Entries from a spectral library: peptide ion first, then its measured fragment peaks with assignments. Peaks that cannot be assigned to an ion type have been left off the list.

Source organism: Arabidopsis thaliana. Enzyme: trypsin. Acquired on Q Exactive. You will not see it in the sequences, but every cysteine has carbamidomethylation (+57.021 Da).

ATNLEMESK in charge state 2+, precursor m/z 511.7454
peak(74.061, 302) imm T
peak(84.045, 43) imm E-H2O
peak(84.081, 162) imm K-NH3
peak(86.097, 172) imm L/I
peak(87.056, 601) imm N
peak(102.056, 142) imm E
peak(104.054, 33) imm M
peak(129.102, 255) y1-H2O
peak(130.087, 113) y1-NH3
peak(145.097, 1000) a2
peak(147.113, 166) y1
peak(155.082, 268) b2-H2O
peak(173.092, 624) b2
peak(198.088, 62) int(TN-H2O)
peak(199.072, 30) int(ES-H2O)
peak(200.140, 286) int(NL-CO)
peak(216.098, 178) int(TN)
peak(216.134, 131) y2-H2O
peak(217.082, 37) int(ES)
peak(228.135, 300) int(NL)
peak(234.145, 656) y2
peak(243.079, 36) int(EM-H2O)
peak(243.135, 75) int(LE)
peak(261.090, 128) int(EM)
peak(269.125, 211) b3-H2O
peak(287.135, 247) b3
peak(345.177, 240) y3-H2O
peak(348.122, 33) int(MES)
peak(357.177, 160) int(NLE)
peak(363.187, 243) y3
peak(488.218, 38) int(NLEM)
peak(494.229, 645) y4
peak(502.739, 41) parent-H2O++
peak(605.262, 224) y5-H2O
peak(623.272, 588) y5
peak(736.356, 366) y6
peak(833.375, 156) y7-NH3
peak(850.396, 446) y7
peak(934.414, 29) y8-NH3
Match confidence: 99%

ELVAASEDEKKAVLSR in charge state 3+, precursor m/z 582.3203
peak(143.081, 43) int(AA)
peak(143.118, 44) int(VA-CO)
peak(171.113, 100) int(VA)
peak(175.119, 78) y1
peak(215.139, 570) a2
peak(225.123, 116) b2-H2O
peak(230.113, 28) int(AAS)
peak(243.134, 302) b2
peak(262.150, 40) y2
peak(324.192, 233) b3-H2O
peak(342.202, 35) b3
peak(375.236, 85) y3
peak(395.230, 47) b4-H2O
peak(465.793, 44) y8++
peak(474.301, 70) y4
peak(523.306, 38) y9++
peak(545.340, 215) y5
peak(587.825, 93) y10++
peak(631.341, 479) y11++
peak(666.860, 623) y12++
peak(673.430, 171) y6
peak(702.379, 1000) y13++
peak(751.912, 487) y14++
peak(801.534, 75) y7
peak(930.574, 109) y8
peak(1045.600, 73) y9
peak(1261.682, 32) y11
peak(1262.687, 34) y11 iso1
Match confidence: 99%

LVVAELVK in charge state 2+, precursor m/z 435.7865
peak(72.081, 356) imm V
peak(84.081, 31) imm K-NH3
peak(86.097, 1000) imm L/I
peak(129.103, 62) y1-H2O
peak(147.113, 42) y1
peak(171.113, 85) int(VA)
peak(185.165, 958) a2
peak(213.159, 277) b2
peak(246.181, 98) y2
peak(300.155, 162) int(VAE)
peak(314.171, 89) int(AEL)
peak(359.266, 95) y3
peak(413.239, 177) int(VAEL)
peak(488.311, 26) y4
peak(512.310, 27) b5
peak(559.344, 74) y5
peak(658.412, 308) y6
peak(757.481, 35) y7
Match confidence: 99%

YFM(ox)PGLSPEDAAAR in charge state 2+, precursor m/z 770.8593
peak(120.080, 35) imm F
peak(136.075, 98) imm Y
peak(155.081, 18) int(PG)
peak(175.119, 28) y1
peak(245.095, 34) int(M(ox)P)
peak(268.164, 24) int(PGL)
peak(283.143, 118) a2
peak(295.111, 20) int(FM(ox))
peak(302.118, 11) int(M(ox)PG)
peak(311.138, 153) b2
peak(317.194, 11) y3
peak(355.197, 23) int(PGLS)
peak(365.182, 13) y7++
peak(388.230, 115) y4
peak(392.160, 20) int(FM(ox)P)
peak(394.175, 135) b3-CH4SO
peak(415.203, 16) int(M(ox)PGL)
peak(440.163, 33) b3-H2O
peak(458.173, 201) b3
peak(503.258, 30) y5
peak(542.274, 76) y11++
peak(583.793, 51) y12-CH4SO++
peak(606.786, 35) y12-H2O++
peak(615.790, 43) y12++
peak(661.335, 29) b6-CH4SO
peak(729.352, 208) y7
peak(738.859, 69) parent-CH4SO++
peak(748.371, 11) b7-CH4SO
peak(798.378, 13) y8-H2O
peak(816.384, 239) y8
peak(929.469, 62) y9
peak(986.487, 79) y10
peak(1065.530, 22) y11-H2O
peak(1066.519, 25) y11-NH3
peak(1083.542, 1000) y11
peak(1166.578, 16) y12-CH4SO
peak(1230.569, 19) y12
Match confidence: 99%

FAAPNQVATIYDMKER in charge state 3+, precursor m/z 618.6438
peak(136.076, 225) imm Y
peak(141.102, 55) int(AP-CO)
peak(169.097, 45) int(AP)
peak(175.119, 62) y1
peak(191.118, 646) a2
peak(219.113, 1000) b2
peak(243.109, 146) int(NQ)
peak(282.151, 111) y4++
peak(290.150, 170) b3
peak(340.162, 396) int(PNQ)
peak(342.177, 45) int(NQV)
peak(421.198, 39) y6++
peak(432.258, 43) y3
peak(439.230, 120) int(PNQV)
peak(477.739, 39) y7++
peak(510.268, 181) int(PNQVA)
peak(522.265, 157) y13+++
peak(522.596, 200) y13+++ iso1
peak(546.277, 53) y4-NH3
peak(563.298, 254) y4
peak(563.781, 67) y9++
peak(613.320, 109) y10++
peak(629.307, 38) b6
peak(668.341, 42) y11-H2O++
peak(668.841, 48) y11-NH3++
peak(678.325, 282) y5
peak(734.366, 54) y12++
peak(774.385, 62) y13-NH3++
peak(782.891, 244) y13++
peak(818.416, 58) y14++
peak(841.386, 720) y6
peak(954.474, 208) y7
peak(1055.524, 402) y8
peak(1108.554, 40) y9-H2O
peak(1126.559, 721) y9
peak(1225.625, 307) y10
peak(1353.678, 50) y11
Match confidence: 99%